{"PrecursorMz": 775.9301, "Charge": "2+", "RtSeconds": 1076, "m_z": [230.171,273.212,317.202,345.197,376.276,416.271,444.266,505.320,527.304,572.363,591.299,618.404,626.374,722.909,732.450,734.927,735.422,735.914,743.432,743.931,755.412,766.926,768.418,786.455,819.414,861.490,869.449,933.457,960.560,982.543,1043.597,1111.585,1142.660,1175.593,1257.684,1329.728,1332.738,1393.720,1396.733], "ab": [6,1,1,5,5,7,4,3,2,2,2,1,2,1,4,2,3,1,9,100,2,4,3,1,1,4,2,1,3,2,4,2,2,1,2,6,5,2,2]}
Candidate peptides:
* [TMT6plex]-DVM[Oxidation]VENIEK[TMT6plex] (99%)
Mods: a TMT 6/10/11-plex tag on the N-terminus, oxidation on M3 and a TMT 6/10/11-plex tag on K9 | Bonds covered: 8 of 8 | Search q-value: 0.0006 | Organism: Chlamydomonas reinhardtii | Measured neutral mass: 1549.846 Da | Residues the ladder does not order: none
Matched peaks:
tag ion 230.171
a1+ 317.202
b1+ 345.197
y1+ 376.276
a2+ 416.271
b2+ 444.266
y2+ 505.320
b3-CH4SO+ 527.304
b3+ 591.299
y3+ 618.404
b4-CH4SO+ 626.374
y4+ 732.450
precursor-CH4SO++ 743.931
b5-CH4SO+ 755.412
precursor-H2O++ 766.926
b5+ 819.414
y5+ 861.490
b6+ 933.457
y6+ 960.560
b7-CH4SO+ 982.543
y7-CH4SO+ 1043.597
b8-CH4SO+ 1111.585
y8-CH4SO+ 1142.660
b8+ 1175.593

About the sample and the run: Sample origin: Chlamydomonas reinhardtii. Experimental condition: material: extracellular vesicles from culture medium. Enzyme: trypsin. Precursors were fragmented using HCD; instrument: Orbitrap Fusion.